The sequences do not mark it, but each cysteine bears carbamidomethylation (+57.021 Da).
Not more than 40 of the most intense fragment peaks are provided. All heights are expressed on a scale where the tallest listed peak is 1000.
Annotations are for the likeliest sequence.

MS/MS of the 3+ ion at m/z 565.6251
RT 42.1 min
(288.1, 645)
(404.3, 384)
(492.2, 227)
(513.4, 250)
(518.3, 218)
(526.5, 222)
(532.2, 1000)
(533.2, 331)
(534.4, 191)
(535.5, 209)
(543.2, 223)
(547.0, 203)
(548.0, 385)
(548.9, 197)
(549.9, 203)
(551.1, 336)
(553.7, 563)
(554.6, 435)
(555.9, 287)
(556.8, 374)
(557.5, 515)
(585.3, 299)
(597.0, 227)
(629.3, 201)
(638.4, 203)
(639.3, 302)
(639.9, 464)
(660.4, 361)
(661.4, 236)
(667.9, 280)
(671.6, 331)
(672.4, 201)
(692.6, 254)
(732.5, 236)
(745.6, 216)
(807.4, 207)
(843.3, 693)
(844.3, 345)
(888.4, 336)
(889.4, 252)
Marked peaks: y5 = 532.2; y6 = 660.4; y7 = 807.4; y7^2 = 404.3; y10^2 = 555.9; b5 = 585.3; b8 = 888.4; b9^2 = 518.3; y5 13C = 533.2
Proposed peptide: LLQTESSEFQGLQSK (90%)
Modified residues: none
Elemental formula: C73H119N19O27
Monoisotopic mass: 1693.8523 Da
Precursor mass error: +0.7 ppm
Share of listed intensity explained: 26%
Bond coverage: 4 of 14
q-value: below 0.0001
Protein match: Inhibitor of nuclear factor kappa-B kinase-interacting protein (Ikbip, Q9DBZ1)
Residues: 75-89
Organism: Mus musculus
Precursor neutral mass: 1693.853 Da
Residues the ladder does not order: L1-E5, S6-E8, G11-K15

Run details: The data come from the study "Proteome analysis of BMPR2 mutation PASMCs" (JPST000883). Taxon: Mus musculus. Experimental condition: material: pulmonary artery smooth muscle cells; genotype: BMPR2 mutant, PERK conditional knockout; treatment: hypoxia. Peptides were generated by digestion with trypsin. Mass spectrometer used: Orbitrap Fusion ETD. The fragment scans are low resolution (about ±0.5 m/z).